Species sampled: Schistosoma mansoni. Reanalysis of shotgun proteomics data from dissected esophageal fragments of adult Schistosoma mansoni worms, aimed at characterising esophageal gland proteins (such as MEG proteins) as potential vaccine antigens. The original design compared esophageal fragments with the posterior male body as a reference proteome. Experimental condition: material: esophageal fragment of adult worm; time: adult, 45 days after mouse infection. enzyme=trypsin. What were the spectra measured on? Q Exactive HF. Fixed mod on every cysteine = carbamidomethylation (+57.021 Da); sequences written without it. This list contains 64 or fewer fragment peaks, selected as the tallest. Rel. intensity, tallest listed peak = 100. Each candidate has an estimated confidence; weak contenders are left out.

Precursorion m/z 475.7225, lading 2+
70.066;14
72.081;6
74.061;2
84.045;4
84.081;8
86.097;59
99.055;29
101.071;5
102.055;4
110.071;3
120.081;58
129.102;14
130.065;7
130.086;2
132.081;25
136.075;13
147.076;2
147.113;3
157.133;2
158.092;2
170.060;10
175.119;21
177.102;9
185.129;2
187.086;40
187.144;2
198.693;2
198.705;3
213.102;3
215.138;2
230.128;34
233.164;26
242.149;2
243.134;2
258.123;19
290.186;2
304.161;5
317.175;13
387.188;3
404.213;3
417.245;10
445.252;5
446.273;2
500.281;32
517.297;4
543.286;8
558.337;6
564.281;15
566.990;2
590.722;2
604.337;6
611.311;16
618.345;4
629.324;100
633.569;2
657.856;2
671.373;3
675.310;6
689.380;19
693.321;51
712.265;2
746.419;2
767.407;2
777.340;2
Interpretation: AWEM(ox)LER
Estimated probability: 99%
Molecular formula: C41H63N11O13S
Calculated mass: 949.4328 Da
Precursor mass error: -2.4 ppm
Bond coverage: 5 of 6
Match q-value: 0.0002
Source protein: Spectrin beta chain (A0A3Q0KNV9)
Organism: Schistosoma mansoni
Neutral mass: 949.430 Da
Order taken from the database: A1-W2
Fragment matches:
- 175.119: y1
- 304.161: y2
- 417.245: y3
- 564.281: y4
- 693.321: y5
- 258.123: b2
- 158.092: y1-NH3
- 500.281: y4-CH4SO
- 629.324: y5-CH4SO
- 675.310: y5-H2O
- 230.128: a2
- 84.045: E-H2O immonium
- 86.097: L/I immonium
- 102.055: E immonium
Likely also present: FIATLQEK (2+, m/z 475.27): y1 147.113, y3 404.213, y4 517.297, y5 618.345, y6 689.380